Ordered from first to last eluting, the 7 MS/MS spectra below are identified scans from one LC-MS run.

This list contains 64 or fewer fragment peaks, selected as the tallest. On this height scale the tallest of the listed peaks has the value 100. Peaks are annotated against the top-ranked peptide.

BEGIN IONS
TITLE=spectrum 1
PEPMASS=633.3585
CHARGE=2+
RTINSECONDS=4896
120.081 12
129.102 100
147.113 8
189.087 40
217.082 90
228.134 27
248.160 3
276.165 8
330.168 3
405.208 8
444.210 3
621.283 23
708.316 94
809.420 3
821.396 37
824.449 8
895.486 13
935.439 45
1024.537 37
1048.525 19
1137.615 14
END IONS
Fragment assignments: 147.113 [y1 +K], 248.160 [y2 +T], 824.449 [y7], 895.486 [y8 +A], 1024.537 [y9 +E], 1137.615 [y10 +L], 129.102 [y1-H2O]
Peptide: KLEAYIQTATK, strong, 90%
Mods: none | Formula: C57H96N14O18 | Share of listed intensity explained: 31% | Bond coverage: 6 of 10 | Precursor neutral mass: 1264.702 Da
Likely co-fragmented peptide: SELNLSTDETR [z=2] - 217.082 [b2], 276.165 [y2], 330.168 [b3], 405.208 [y3], 444.210 [b4], 621.283 [y5], 708.316 [y6], 821.396 [y7], 935.439 [y8], 1048.525 [y9]

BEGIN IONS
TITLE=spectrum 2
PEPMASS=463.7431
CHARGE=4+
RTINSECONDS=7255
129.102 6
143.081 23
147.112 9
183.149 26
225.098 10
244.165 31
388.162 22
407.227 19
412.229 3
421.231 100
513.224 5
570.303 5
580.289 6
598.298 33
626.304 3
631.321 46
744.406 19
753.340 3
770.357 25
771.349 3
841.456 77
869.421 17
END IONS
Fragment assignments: 147.112 [y1 +K], 244.165 [y2 +P], 407.227 [y3 +Y], 631.321 [y5 +SH], 744.406 [y6 +L], 841.456 [y7 +P], 421.231 [y7²⁺], 143.081 [b2 +AA], 129.102 [y1-H2O], 412.229 [y7-H2O²⁺], 225.098 [int. SH], 388.162 [int. SHY], 598.298 [int. PLSHY]
Peptide: AANNFHLSGVPLSHYPK, strong, 90%
Mods: none | Formula: C85H126N24O23 | Share of listed intensity explained: 81% | Bond coverage: 7 of 16 | Precursor neutral mass: 1850.943 Da

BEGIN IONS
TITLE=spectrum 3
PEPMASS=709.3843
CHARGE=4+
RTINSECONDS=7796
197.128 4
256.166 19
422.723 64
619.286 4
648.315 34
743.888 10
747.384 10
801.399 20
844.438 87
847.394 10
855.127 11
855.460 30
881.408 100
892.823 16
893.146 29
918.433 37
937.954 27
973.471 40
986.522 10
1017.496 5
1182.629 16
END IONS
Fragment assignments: 648.315 [y6], 747.384 [y7 +V], 844.438 [y8 +P], 422.723 [y8²⁺], 986.522 [y10 +AA], 1182.629 [y12 +PV], 855.127 [y25³⁺], 892.823 [y26³⁺ +L], 197.128 [int. PV], 855.460 [y25³⁺ M+1]
Peptide: SALNSAVVEKVEAKPEPVAAPVVEDASK, strong, 90%
Mods: none | Formula: C124H208N32O43 | Share of listed intensity explained: 48% | Bond coverage: 7 of 27 | Precursor neutral mass: 2833.508 Da
Likely co-fragmented peptide: LSAEVADLSEPMR [z=2] - 619.286 [y5], 847.394 [y7], 918.433 [y8], 1017.496 [y9]

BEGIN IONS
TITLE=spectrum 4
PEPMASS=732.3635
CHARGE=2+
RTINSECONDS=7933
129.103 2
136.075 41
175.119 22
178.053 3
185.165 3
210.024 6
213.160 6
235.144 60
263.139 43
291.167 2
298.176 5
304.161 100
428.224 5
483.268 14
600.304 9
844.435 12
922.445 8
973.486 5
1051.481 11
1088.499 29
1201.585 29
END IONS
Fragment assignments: 291.167 [y3 +GSK], 428.224 [y4 +H], 600.304 [y6 +TA], 844.435 [y8 +LM], 973.486 [y9 +E], 1088.499 [y10 +D], 1201.585 [y11 +L], 263.139 [b2 +VY], 129.103 [y1-H2O], 235.144 [a2], 136.075 [imm(Y)]
Peptide: VYLDELMTAHGSK, very strong, 99%
Mods: none | Formula: C64H102N16O21S | Share of listed intensity explained: 57% | Bond coverage: 7 of 12 | Precursor neutral mass: 1462.712 Da

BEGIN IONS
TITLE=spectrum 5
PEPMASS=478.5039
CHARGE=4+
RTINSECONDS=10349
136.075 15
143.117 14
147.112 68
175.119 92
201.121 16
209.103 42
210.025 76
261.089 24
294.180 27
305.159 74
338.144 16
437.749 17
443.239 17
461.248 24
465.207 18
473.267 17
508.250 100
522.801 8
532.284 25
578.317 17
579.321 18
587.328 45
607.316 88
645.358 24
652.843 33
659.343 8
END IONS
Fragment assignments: 147.112 [y1 +K], 437.749 [y6²⁺], 473.267 [y7²⁺ +A], 522.801 [y8²⁺ +V], 587.328 [y9²⁺ +E], 652.843 [y10²⁺ +M], 209.103 [b2 +AH], 338.144 [b3 +E], 508.250 [b5 +LG], 607.316 [b6 +V], 578.317 [y9-H2O²⁺], 579.321 [a6], 261.089 [int. ME], 136.075 [imm(Y)]
Peptide: AHELGVMEVAHYLWKK, very strong, 99%
Mods: none | Formula: C89H135N23O22S | Share of listed intensity explained: 55% | Bond coverage: 9 of 15 | Precursor neutral mass: 1909.986 Da

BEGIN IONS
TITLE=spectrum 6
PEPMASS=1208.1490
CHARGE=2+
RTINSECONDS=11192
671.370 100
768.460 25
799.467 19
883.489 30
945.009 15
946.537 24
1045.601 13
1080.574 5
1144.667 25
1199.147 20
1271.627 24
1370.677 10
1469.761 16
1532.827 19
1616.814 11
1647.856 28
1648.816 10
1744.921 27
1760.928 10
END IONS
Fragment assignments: 671.370 [y6], 799.467 [y7 +K], 946.537 [y8 +F], 1045.601 [y9 +V], 1144.667 [y10 +V], 1532.827 [y13 +SWD], 1647.856 [y14 +D], 1760.928 [y15 +I], 945.009 [y16²⁺ +K], 1080.574 [y19²⁺ +GVD], 768.460 [b8], 883.489 [b9 +D], 1271.627 [b12 +SWD], 1370.677 [b13 +V], 1469.761 [b14 +V], 1616.814 [b15 +F], 1744.921 [b16 +K], 1199.147 [precursor-H2O²⁺]
Peptide: AALGVDKIDSWDVVFKPENIAK, strong, 90%
Mods: none | Formula: C111H175N27O33 | Share of listed intensity explained: 98% | Bond coverage: 10 of 21 | Precursor neutral mass: 2414.283 Da

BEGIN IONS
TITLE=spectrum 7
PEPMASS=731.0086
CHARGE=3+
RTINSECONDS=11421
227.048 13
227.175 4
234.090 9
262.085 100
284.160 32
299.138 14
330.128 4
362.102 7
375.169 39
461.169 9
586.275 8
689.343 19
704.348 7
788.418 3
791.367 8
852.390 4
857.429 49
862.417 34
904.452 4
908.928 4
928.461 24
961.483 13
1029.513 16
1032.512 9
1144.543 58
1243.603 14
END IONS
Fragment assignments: 586.275 [y5], 857.429 [y8 +GTL], 928.461 [y9 +A], 1029.513 [y10 +T], 1144.543 [y11 +D], 1243.603 [y12 +V], 852.390 [y16²⁺], 908.928 [y17²⁺ +L], 262.085 [b2 +TC[Carbamidomethyl]], 375.169 [b3 +I], 234.090 [a2], 227.175 [int. IL], 330.128 [int. VDD], 362.102 [int. DDM], 461.169 [int. VDDM]
Peptide: TC[Carbamidomethyl]ILVDDMVDTAGTLC[Carbamidomethyl]HAAK, strong, 90%
Mods: carbamidomethylation on C2 and carbamidomethylation on C16 | Formula: C90H151N25O32S3 | Share of listed intensity explained: 69% | Bond coverage: 9 of 19 | Precursor neutral mass: 2190.004 Da

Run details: The biological material was derived from Pseudomonas putida KT2440. Cells grown in M9 glucose + casamino acids to mid-log (OD580 ~1.0); whole-cell proteome trypsin digested; label-free LC-MS/MS on Agilent 1200 nanoLC with LTQ Orbitrap XL; MaxQuant/Perseus quantification. Sample details: strain: PaW85 (KT2440 isogenic); material: whole cells; genotype: truA deletion; medium: M9 glucose + casamino acids; time: mid-log phase. Peptides were generated by digestion with trypsin. MS/MS acquired on LTQ Orbitrap XL.